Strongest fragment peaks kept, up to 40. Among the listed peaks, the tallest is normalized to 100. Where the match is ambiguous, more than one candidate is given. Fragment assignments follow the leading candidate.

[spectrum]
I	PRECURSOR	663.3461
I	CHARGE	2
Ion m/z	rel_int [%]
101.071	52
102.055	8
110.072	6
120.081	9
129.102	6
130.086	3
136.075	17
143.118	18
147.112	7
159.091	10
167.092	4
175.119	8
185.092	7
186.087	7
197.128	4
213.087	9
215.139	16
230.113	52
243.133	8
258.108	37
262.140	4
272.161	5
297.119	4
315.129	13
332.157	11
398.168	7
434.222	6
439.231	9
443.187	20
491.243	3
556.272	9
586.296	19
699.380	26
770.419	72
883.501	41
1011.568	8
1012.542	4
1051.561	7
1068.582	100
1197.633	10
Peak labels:
175.12	y1
439.23	y3
586.30	y4
699.38	y5
770.42	y6
883.50	y7
1011.57	y8
1068.58	y9
1197.63	y10
258.11	b2
315.13	b3
443.19	b4
556.27	b5
1051.56	y9-NH3
297.12	b3-H2O
101.07	a1
230.11	a2
186.09	internal GQ
102.06	imm(E)
120.08	imm(F)
136.08	imm(Y)
Call: (+57.02)-AEGQIALFTYR [55%]; else AE(+57.02)GQIALFTYR [25%]; else other [20%]
The site of the modification is ambiguous.
Protein's organism: Flavobacterium johnsoniae; Precursor neutral mass: 1324.678 Da

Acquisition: The sample was prepared from Flavobacterium johnsoniae. Sample details: strain: CJ1827 (streptomycin-resistant derivative of ATCC 17061); material: cell lysate; medium: Casitone Yeast Extract (CYE); extract: anti-GFP co-immunoprecipitation after DSSO cross-linking. The enzyme used for digestion was trypsin. MS used: Q Exactive Plus. Processing: isotope clusters collapsed and converted to charge 1; other peaks left as measured.